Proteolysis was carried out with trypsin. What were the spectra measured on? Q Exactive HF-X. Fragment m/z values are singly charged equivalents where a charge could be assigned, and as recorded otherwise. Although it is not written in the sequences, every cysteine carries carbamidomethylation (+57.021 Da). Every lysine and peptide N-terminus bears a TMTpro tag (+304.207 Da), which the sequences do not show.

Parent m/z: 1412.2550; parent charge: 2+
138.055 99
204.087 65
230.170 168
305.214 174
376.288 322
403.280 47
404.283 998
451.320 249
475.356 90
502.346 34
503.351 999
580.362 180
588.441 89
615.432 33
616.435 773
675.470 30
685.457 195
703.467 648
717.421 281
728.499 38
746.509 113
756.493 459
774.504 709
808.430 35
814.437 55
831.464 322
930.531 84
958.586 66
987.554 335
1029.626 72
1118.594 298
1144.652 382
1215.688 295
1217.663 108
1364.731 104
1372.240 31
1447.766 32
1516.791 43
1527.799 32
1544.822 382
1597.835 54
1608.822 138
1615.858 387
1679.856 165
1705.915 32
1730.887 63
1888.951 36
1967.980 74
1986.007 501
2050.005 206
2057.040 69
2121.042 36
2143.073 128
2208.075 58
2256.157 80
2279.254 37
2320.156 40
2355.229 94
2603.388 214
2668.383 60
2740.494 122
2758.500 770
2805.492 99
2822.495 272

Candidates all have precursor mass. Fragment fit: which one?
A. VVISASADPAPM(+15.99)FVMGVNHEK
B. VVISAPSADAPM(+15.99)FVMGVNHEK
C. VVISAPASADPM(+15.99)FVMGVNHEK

(B)
Matched b and y ion counts: 22 for A, 24 for B and 21 for C.

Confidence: very strong, 99%
Annotation:
503.35	b(2)
404.28	b(1)
616.44	b(3)
774.50	b(5)
703.47	b(4)
1986.01	y(16)-CH4SO
756.49	b(5)-H2O
1615.86	y(12)-CH4SO
1144.65	b(9)
1544.82	y(11)-CH4SO
987.55	y(6)
376.29	a(1)
831.46	y(4)
1118.59	y(7)
1215.69	b(10)
717.42	y(3)
451.32	y(1)
2050.01	y(16)
685.46	b(4)-H2O
580.36	y(2)
305.21	tag ion
1679.86	y(12)
1608.82	y(11)
746.51	a(5)
1217.66	y(8)
1364.73	y(9)
475.36	a(2)
588.44	a(3)
930.53	y(5)
1029.63	b(8)
2057.04	y(17)-CH4SO
958.59	b(7)
1730.89	y(13)-CH4SO
2208.08	y(18)
814.44	y(4)-NH3
1888.95	y(15)-CH4SO
2121.04	y(17)
1705.92	b(14)
1447.77	y(10)-CH4SO
675.47	a(4)